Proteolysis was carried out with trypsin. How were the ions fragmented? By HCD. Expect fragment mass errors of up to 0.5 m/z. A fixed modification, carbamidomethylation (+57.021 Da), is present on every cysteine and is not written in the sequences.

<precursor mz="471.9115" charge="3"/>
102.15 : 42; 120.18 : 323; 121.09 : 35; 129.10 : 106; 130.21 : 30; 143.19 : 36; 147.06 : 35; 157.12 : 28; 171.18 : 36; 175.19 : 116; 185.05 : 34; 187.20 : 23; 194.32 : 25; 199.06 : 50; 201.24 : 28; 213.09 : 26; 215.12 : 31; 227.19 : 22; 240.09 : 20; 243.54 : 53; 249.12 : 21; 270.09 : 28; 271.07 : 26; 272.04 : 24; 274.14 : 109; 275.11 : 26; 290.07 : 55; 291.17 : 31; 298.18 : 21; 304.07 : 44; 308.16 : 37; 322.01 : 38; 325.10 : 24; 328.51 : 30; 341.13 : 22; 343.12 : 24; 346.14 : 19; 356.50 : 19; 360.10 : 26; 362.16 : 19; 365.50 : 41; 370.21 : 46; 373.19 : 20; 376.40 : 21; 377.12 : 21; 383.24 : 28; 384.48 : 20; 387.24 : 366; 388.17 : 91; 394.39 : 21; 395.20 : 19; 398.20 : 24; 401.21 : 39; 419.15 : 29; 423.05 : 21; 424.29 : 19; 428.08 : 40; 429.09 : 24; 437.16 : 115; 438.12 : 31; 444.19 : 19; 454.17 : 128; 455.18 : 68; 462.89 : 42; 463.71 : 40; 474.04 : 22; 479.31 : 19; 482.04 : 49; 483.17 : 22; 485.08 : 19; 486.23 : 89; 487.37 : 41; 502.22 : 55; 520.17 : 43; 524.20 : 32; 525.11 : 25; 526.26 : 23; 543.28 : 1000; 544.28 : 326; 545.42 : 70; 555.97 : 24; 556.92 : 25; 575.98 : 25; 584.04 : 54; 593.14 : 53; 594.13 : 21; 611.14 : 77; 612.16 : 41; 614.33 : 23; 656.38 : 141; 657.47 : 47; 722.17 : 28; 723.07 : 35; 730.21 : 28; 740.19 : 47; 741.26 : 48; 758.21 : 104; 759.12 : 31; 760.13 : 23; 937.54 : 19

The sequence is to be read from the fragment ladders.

Precursor at m/z 471.9115 and 3+, hence neutral mass 1412.713 Da.

Series: y; read from: C-terminus; start: water plus a proton (19.018):
y1 175.19: +156.17 = R
y2 274.14: +98.95 = V
y3 387.24: +113.10 = L/I
y4 486.23: +98.99 = V
y5 543.28: +57.05 = G
y6 656.38: +113.10 = L/I
Taking the last y ion from MH+ leaves 757.34 = a stretch of undetermined residues

b ladder, starting at 1.007 for a proton, read from the N-terminus:
b 322.01: +321.00 = a stretch of undetermined residues
b 482.04: +160.03 = C(+57.02)
b 611.14: +129.10 = E
b 758.21: +147.07 = F

What the steps support is <gap 321.00>CEFLGVLVR; they leave the rest open. I and L are not distinguished.

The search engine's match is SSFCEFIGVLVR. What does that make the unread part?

321.00 = SSF (calculated 321.132)
The peptide's calculated mass is 1412.712 Da.

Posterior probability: 99%
Ion assignments: 120.18 is immonium F; 147.06 is a2; 175.19 is y1; 274.14 is y2; 304.07 is b3-H2O; 322.01 is b3; 387.24 is y3; 388.17 is y3 iso1; 454.17 is a4; 482.04 is b4; 486.23 is y4; 543.28 is y5; 544.28 is y5 iso1; 593.14 is b5-H2O; 594.13 is b5-H2O iso1; 611.14 is b5; 612.16 is b5 iso1; 656.38 is y6; 657.47 is y6 iso1; 758.21 is b6; 759.12 is b6 iso1